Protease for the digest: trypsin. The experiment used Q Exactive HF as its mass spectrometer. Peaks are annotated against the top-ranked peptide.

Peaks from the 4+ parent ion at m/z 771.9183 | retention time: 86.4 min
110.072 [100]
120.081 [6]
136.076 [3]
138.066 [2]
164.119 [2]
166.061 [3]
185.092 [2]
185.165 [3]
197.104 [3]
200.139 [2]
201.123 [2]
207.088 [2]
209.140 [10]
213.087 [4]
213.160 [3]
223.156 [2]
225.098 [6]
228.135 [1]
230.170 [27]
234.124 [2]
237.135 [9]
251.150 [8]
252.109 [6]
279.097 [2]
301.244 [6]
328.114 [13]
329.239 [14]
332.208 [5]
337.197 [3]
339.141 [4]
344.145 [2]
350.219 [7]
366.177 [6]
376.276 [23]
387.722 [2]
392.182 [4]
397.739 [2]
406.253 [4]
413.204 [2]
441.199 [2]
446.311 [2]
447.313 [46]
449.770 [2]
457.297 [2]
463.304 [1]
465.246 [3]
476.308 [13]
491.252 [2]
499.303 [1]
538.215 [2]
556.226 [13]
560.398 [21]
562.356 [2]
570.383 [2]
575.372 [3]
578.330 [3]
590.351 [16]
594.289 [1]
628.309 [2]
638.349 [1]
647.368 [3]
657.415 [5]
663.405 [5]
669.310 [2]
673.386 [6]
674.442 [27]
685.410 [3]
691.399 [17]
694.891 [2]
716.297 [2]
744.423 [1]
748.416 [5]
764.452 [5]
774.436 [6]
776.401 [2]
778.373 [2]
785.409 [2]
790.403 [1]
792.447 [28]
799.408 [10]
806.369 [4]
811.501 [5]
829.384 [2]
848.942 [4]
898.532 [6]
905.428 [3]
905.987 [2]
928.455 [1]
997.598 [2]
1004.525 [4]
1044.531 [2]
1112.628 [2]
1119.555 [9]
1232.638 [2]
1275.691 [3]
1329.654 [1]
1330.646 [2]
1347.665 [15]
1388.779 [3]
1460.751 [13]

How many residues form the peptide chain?
Peptide length = 23 residues.

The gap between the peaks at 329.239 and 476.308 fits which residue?
Peak-to-peak difference 147.069; matches phenylalanine (F), residue mass 147.068.

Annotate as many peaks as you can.
m/z 376.276: y1+
m/z 447.313: y2+
m/z 560.398: y3+
m/z 674.442: y4+
m/z 811.501: y5+
m/z 406.253: y5++
m/z 898.532: y6+
m/z 449.770: y6++
m/z 997.598: y7+
m/z 499.303: y7++
m/z 1112.628: y8+
m/z 1275.691: y9+
m/z 638.349: y9++
m/z 1388.779: y10+
m/z 694.891: y10++
m/z 744.423: y11++
m/z 329.239: b1+
m/z 476.308: b2+
m/z 590.351: b3+
m/z 691.399: b4+
m/z 792.447: b5+
m/z 1004.525: b7+
m/z 1119.555: b8+
m/z 1232.638: b9+
m/z 1347.665: b10+
m/z 1460.751: b11+
m/z 799.408: b12++
m/z 848.942: b13++
m/z 1044.531: b16++
m/z 657.415: y4-NH3+
m/z 397.739: y5-NH3++
m/z 673.386: b4-H2O+
m/z 774.436: b5-H2O+
m/z 1329.654: b10-H2O+
m/z 1330.646: b10-NH3+
m/z 790.403: b12-H2O++
m/z 301.244: a1+
m/z 562.356: a3+
m/z 663.405: a4+
m/z 764.452: a5+
m/z 185.092: internal PD-CO
m/z 185.165: internal VI-CO
m/z 197.104: internal SH-CO
m/z 200.139: internal NI-CO
m/z 207.088: internal SH-H2O
m/z 209.140: internal HV-CO
m/z 213.087: internal PD
m/z 213.160: internal VI
m/z 223.156: internal LH-CO
m/z 225.098: internal SH
m/z 228.135: internal NI
m/z 237.135: internal HV
m/z 251.150: internal LH
m/z 252.109: internal HN
m/z 279.097: internal YD
m/z 328.114: internal PDD
m/z 339.141: internal SHN
m/z 344.145: internal DDL
m/z 350.219: internal LHV
m/z 366.177: internal DLH
m/z 392.182: internal IYD
m/z 441.199: internal PDDL
m/z 463.304: internal LHVI
m/z 465.246: internal DLHV
m/z 491.252: internal VIYD
m/z 556.226: internal PDDLD
m/z 669.310: internal PDDLDL
m/z 110.072: H immonium
m/z 120.081: F immonium
m/z 136.076: Y immonium
m/z 230.170: tag ion

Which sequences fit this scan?
(tmt)-VFNTTPDDLDLHVIYDVSHNIAK(tmt)
Conf.: confident, 99%

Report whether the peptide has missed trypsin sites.
It has none.

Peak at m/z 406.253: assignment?
m/z 406.253, ion y5++, the last 5 residues (HNIAK), charge 2+.

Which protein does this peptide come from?
RNA-splicing ligase RtcB homolog (Rtcb, Q99LF4), residues 335 to 357.